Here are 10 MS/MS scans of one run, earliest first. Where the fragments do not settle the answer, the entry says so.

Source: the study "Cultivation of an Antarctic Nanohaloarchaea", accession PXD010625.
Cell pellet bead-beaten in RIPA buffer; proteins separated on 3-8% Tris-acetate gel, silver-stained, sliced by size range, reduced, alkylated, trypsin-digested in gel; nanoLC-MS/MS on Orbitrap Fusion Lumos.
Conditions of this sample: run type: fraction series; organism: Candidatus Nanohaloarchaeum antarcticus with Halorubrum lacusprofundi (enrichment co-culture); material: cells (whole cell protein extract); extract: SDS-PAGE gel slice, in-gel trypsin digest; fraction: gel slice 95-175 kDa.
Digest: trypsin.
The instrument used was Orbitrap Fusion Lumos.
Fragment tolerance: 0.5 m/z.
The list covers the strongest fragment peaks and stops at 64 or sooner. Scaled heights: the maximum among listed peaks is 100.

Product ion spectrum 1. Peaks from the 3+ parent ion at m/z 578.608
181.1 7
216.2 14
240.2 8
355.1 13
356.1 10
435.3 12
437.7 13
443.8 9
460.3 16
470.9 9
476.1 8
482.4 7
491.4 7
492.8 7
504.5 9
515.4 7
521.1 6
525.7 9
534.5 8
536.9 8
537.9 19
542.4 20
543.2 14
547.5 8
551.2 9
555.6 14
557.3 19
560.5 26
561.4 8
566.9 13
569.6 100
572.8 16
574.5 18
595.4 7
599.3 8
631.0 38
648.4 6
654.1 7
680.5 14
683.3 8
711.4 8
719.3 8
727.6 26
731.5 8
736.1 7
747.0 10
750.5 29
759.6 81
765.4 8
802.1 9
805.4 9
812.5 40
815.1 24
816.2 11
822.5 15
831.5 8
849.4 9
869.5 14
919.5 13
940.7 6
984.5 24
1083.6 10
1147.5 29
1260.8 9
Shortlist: {"SQGTVLYDGEKM(ox)SSSK picked at isotope +1": 0.99}
Bond coverage: 8 of 15; Residues whose order the peaks leave open: S1-Q2, G3-T4, K11-K16
Fragment ions: y6 = 683.3 | y7 = 812.5 | y8 = 869.5 | y8++ = 435.3 | y9 = 984.5 | y9++ = 492.8 | y10 = 1147.5 | y10++ = 574.5 | y11 = 1260.8 | y11++ = 631.0 | y12++ = 680.5 | y14++ = 759.6 | b2 = 216.2 | b10++ = 525.7 | b14++ or y14-H2O++ = 750.5

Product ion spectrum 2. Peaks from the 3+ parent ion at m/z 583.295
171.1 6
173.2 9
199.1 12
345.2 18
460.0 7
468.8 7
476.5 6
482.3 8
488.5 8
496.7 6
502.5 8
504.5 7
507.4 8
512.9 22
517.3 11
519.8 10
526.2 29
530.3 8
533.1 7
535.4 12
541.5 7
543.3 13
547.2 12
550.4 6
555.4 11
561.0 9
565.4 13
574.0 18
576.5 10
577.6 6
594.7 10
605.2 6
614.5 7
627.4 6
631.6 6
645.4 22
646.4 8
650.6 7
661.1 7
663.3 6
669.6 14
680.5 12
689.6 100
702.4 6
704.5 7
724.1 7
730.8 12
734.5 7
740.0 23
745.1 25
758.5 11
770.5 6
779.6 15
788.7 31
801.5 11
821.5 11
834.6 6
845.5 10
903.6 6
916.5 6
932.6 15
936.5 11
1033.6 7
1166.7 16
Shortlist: no reliable match

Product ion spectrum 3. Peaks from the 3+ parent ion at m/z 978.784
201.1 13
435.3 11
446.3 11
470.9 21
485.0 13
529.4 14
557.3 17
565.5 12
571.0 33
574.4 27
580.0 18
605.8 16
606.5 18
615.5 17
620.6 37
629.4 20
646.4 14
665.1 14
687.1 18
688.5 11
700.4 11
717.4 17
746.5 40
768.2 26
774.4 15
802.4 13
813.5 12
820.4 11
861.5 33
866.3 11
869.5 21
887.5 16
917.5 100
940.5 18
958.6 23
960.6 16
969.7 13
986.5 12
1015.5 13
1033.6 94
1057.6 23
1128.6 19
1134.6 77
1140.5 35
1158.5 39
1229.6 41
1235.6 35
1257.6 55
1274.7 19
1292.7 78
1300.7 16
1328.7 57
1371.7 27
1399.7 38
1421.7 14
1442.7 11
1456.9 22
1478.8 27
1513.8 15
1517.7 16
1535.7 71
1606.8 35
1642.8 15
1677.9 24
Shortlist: {"AEAPYRGGN(deam)GPSVAAGGEGTTGDDGDQSVLK": 0.95}
Bond coverage: 18 of 30; Residues whose order the peaks leave open: A1-E2, A3-R6, G10-S12, G22-D23, G25-D26, S28-K31
Fragment ions: y4 = 446.3 | y5 = 574.4 | y7 = 746.5 | y8 = 861.5 | y10 = 1033.6 | y11 = 1134.6 | y12 = 1235.6 | y13 = 1292.7 | y14 = 1421.7 | y15 = 1478.8 | y16 = 1535.7 | y17 = 1606.8 | y18 = 1677.9 | b2 = 201.1 | b6 = 688.5 | b8 = 802.4 | b9 = 917.5 | b12 = 1158.5 | b12++ = 580.0 | b13 = 1257.6 | b13++ = 629.4 | b14 = 1328.7 | b14++ = 665.1 | b15 = 1399.7 | b15++ = 700.4 | b16 = 1456.9 | b17 = 1513.8 | b18 = 1642.8 | y5-NH3 = 557.3 | y9-H2O = 958.6 | y10-H2O = 1015.5 | b12-H2O = 1140.5 | a8 = 774.4 | a13 = 1229.6 | a14 = 1300.7 | y13-H2O or y27-H2O++ = 1274.7

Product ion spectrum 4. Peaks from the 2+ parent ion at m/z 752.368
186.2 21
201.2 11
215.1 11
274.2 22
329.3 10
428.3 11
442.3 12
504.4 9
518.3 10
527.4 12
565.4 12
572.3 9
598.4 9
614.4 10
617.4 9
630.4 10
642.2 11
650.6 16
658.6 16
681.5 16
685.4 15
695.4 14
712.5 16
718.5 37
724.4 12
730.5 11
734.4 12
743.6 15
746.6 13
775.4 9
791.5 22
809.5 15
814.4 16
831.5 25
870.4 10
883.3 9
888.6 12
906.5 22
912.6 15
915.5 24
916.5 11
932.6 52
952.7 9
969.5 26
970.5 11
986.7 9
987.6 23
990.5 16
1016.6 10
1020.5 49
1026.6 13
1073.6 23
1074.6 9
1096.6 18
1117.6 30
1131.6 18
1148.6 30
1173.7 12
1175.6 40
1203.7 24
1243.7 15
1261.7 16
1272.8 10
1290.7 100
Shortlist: {"NVDGE(cam)TITVEDVR": 0.75}
Fragment ions: y2 = 274.2 | y4 = 518.3 | y5 = 617.4 | y6 = 718.5 | y7 = 831.5 | y8 = 932.6 | y10 = 1175.6 | y11 = 1290.7 | y12++ = 695.4 | b3 = 329.3 | b5 = 572.3 | b8-NH3 = 870.4 | b9-NH3 = 969.5 | a2 = 186.2 | precursor-H2O++ = 743.6 | b9-NH3 iso1 = 970.5

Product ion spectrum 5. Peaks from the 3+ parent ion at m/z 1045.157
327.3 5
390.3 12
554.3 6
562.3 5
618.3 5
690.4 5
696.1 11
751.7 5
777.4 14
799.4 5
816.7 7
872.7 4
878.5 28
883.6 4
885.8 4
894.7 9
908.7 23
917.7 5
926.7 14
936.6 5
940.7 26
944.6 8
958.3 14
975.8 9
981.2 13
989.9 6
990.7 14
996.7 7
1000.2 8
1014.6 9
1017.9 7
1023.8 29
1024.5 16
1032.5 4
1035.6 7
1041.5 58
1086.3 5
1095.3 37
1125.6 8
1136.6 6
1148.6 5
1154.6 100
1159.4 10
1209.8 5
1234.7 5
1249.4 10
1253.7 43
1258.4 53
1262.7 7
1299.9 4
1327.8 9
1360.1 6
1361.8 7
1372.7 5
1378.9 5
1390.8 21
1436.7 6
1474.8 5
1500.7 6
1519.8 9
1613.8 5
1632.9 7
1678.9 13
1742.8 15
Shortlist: {"AGPSTGM(ox)PTKPEQSDLEHVLYTSQGDSQR picked at isotope +1": 0.99}
Bond coverage: 15 of 28; Residues whose order the peaks leave open: A1-T5, G6-M7, P11-D15, L20-Y21, G25-D26, S27-R29
Fragment ions: y3 = 390.3 | y5 = 562.3 | y6 = 690.4 | y7 = 777.4 | y8 = 878.5 | y10 = 1154.6 | y11 = 1253.7 | y12 = 1390.8 | y12++ = 696.1 | y13 = 1519.8 | y14 = 1632.9 | y19++ = 1095.3 | y20++ = 1159.4 | y21++ = 1209.8 | y22++ = 1258.4 | y24++ = 1360.1 | b7 = 618.3 | b10 = 944.6 | b15 = 1500.7 | b16 = 1613.8 | b17 = 1742.8 | b18++ = 940.7 | b19++ = 989.9 | y10-H2O = 1136.6 | y22-H2O++ = 1249.4 | b19-H2O++ or b28-H2O+++ = 981.2 | y9-NH3 or b11-NH3 = 1024.5 | y9 or b11 = 1041.5

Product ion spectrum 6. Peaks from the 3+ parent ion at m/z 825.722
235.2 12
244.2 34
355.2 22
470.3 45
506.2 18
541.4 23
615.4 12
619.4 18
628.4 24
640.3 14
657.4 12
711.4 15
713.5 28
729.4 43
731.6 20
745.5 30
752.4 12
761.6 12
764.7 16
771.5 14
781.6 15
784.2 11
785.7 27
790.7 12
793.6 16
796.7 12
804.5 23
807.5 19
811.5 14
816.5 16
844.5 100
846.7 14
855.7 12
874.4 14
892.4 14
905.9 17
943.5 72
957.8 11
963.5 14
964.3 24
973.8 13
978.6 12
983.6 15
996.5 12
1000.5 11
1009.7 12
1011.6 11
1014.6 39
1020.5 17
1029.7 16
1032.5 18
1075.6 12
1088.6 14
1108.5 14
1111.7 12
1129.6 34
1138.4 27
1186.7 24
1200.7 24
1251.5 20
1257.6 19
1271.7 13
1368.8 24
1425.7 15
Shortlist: {"AYAEALESGASPAAD(cam)AVDTSAPEPK": 0.65}
Fragment ions: y2 = 244.2 | y4 = 470.3 | y5 = 541.4 | y6 = 628.4 | y7 = 729.4 | y8 = 844.5 | y9 = 943.5 | y10 = 1014.6 | y11 = 1186.7 | y12 = 1257.6 | y14 = 1425.7 | y14++ = 713.5 | b2 = 235.2 | b5 = 506.2 | b6 = 619.4 | b9 = 892.4 | b10 = 963.5 | b15++ = 731.6 | b17++ = 816.5 | y3-H2O = 355.2 | y7-H2O = 711.4 | y10-H2O = 996.5 | b11-H2O = 1032.5 | b12-H2O = 1129.6

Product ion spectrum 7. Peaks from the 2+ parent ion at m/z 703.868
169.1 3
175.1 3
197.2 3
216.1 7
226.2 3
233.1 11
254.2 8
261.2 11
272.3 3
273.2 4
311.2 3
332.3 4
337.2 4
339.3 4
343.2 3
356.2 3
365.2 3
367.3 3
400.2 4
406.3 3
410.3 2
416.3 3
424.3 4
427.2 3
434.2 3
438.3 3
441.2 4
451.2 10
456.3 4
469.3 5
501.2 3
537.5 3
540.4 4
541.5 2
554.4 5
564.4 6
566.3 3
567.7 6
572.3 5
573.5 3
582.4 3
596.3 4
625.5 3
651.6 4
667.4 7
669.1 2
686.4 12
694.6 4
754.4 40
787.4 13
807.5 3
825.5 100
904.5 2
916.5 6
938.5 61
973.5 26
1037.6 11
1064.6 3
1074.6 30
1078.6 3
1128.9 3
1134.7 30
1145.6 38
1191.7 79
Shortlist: {"FLATGETTELAPR picked at isotope +1": 0.99}
Bond coverage: 10 of 12; Residues whose order the peaks leave open: F1-L2, T8-E9
Fragment ions: y1 = 175.1 | y2 = 272.3 | y3 = 343.2 | y4 = 456.3 | y6 = 686.4 | y7 = 787.4 | y8 = 916.5 | y9 = 973.5 | y10 = 1074.6 | y11 = 1145.6 | b2 = 261.2 | b3 = 332.3 | b11 = 1134.7 | y2-H2O = 254.2 | y4-H2O = 438.3 | a2 = 233.1

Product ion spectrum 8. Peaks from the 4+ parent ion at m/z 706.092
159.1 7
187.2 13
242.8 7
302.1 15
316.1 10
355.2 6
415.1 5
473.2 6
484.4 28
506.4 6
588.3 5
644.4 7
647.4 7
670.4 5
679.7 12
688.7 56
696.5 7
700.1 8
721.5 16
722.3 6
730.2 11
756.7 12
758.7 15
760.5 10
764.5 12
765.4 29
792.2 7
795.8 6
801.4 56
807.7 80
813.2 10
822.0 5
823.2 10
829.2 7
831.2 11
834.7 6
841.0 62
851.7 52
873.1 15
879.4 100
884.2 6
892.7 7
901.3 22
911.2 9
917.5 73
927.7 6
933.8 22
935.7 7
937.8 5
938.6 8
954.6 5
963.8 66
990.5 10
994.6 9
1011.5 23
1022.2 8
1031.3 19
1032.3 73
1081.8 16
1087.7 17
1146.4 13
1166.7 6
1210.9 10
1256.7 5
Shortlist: {"ADDVEEVHGDEIVRHEDDLYPVIR picked at isotope +1": 0.99}
Bond coverage: 16 of 23; Residues whose order the peaks leave open: G9-E11, V13-R14, P21-R24
Fragment ions: y4 = 484.4 | y4++ = 242.8 | y5 = 647.4 | y6 = 760.5 | y8 = 990.5 | y10 = 1256.7 | y12++ = 756.7 | y13++ = 813.2 | y16++ = 963.8 | y17++ = 1032.3 | y17+++ = 688.7 | y18++ = 1081.8 | y18+++ = 721.5 | y19++ = 1146.4 | y19+++ = 764.5 | y20++ = 1210.9 | y20+++ = 807.7 | y23+++ = 917.5 | b2 = 187.2 | b3 = 302.1 | b15++ = 851.7 | b18++ = 1031.3 | b19++ = 1087.7 | y16-H2O++ = 954.6 | b18-H2O++ = 1022.2 | a2 = 159.1

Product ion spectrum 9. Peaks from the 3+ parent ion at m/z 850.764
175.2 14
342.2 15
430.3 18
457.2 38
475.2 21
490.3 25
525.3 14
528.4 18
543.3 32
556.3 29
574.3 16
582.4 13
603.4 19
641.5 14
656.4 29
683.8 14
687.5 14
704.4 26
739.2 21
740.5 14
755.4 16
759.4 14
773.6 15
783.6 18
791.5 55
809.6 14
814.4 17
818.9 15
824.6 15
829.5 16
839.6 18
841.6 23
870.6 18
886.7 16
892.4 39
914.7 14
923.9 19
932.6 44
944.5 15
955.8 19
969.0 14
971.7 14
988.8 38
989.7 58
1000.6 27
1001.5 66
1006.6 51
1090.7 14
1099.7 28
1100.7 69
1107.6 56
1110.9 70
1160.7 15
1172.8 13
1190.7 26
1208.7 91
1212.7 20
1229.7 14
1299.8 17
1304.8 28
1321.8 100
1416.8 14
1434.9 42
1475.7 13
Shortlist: no reliable match

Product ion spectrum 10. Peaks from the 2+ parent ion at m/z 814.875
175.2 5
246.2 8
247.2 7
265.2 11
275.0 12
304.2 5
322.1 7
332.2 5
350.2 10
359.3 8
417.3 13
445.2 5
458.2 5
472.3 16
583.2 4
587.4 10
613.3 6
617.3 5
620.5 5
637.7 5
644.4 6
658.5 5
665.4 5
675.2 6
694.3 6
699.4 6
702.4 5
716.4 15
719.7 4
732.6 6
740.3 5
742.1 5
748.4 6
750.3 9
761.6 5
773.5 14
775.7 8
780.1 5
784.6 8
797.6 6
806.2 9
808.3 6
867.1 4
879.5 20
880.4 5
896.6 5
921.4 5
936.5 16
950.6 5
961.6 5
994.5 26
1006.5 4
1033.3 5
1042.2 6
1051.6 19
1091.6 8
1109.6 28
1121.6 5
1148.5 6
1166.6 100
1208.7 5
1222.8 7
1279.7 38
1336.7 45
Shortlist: {"EYGID(cam)DYEDLIAR": 0.40, "EYGIDD(cam)YEDLIAR": 0.20, "EYGIDDYED(cam)LIAR": 0.05, "EYGIDDYE(cam)DLIAR": 0.05}
Fragment ions, taking the likeliest candidate: y1 = 175.2 | y2 = 246.2 | y3 = 359.3 | y4 = 472.3 | y5 = 587.4 | y6 = 716.4 | y7 = 879.5 | y8 = 994.5 | y9 = 1166.6 | y10 = 1279.7 | y11 = 1336.7 | b3 = 350.2 | b6 = 750.3 | y6-NH3 = 699.4 | y9-H2O = 1148.5 | b2-H2O = 275.0 | b3-H2O = 332.2 | b4-H2O = 445.2 | b5-H2O = 617.3 | a2 = 265.2 | a3 = 322.1 | precursor-H2O++ = 806.2 | y7 iso1 = 880.4